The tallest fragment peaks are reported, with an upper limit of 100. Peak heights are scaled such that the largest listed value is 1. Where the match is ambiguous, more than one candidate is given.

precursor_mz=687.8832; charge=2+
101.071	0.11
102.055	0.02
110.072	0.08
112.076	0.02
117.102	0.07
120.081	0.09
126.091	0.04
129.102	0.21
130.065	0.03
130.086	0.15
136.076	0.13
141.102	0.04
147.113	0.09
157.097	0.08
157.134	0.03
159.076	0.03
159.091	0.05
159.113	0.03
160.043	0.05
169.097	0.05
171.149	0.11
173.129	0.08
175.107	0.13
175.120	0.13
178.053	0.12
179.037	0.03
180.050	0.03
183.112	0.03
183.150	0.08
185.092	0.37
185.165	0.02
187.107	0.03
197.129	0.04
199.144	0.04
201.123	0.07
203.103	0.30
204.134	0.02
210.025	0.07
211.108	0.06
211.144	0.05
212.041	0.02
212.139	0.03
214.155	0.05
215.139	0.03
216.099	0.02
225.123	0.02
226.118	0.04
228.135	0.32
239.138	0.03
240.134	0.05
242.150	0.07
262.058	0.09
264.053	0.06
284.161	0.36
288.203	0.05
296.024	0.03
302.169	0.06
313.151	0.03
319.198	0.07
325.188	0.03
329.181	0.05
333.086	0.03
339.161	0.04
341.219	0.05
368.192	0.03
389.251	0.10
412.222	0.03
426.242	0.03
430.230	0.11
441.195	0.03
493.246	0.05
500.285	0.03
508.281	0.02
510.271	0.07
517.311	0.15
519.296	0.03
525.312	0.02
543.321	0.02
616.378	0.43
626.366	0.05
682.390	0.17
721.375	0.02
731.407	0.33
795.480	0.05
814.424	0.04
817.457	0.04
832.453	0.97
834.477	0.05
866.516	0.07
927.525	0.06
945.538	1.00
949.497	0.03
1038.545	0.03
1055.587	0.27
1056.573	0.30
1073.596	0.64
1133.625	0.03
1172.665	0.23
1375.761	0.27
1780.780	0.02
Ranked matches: {"TTVQLTDVQTLR": "99%"}
PTMs: none; Molecular formula: C58H103N17O21; Calculated monoisotopic mass: 1373.7514 Da; Mass error: +0.3 ppm; Bond coverage: 10 of 11; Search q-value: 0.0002
Peak annotations: 175.120 is y1; 288.203 is y2; 389.251 is y3; 517.311 is y4; 616.378 is y5; 731.407 is y6; 832.453 is y7; 945.538 is y8; 1073.596 is y9; 1172.665 is y10; 203.103 is b2; 302.169 is b3; 430.230 is b4; 543.321 is b5; 500.285 is y4-NH3; 927.525 is y8-H2O; 1055.587 is y9-H2O; 1056.573 is y9-NH3; 185.092 is b2-H2O; 284.161 is b3-H2O; 412.222 is b4-H2O; 175.107 is a2; 173.129 is int(TV-CO); 183.112 is int(TV-H2O); 197.129 is int(LT-H2O); 201.123 is int(TV); 214.155 is int(QL-CO); 215.139 is int(LT); 228.135 is int(VQ); 242.150 is int(QL); 329.181 is int(TVQ); 341.219 is int(VQL); 101.071 is immonium Q

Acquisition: The digesting enzyme was trypsin. Peaks come from MaxQuant's processed lists, in which most multiply charged fragments are given as 1+.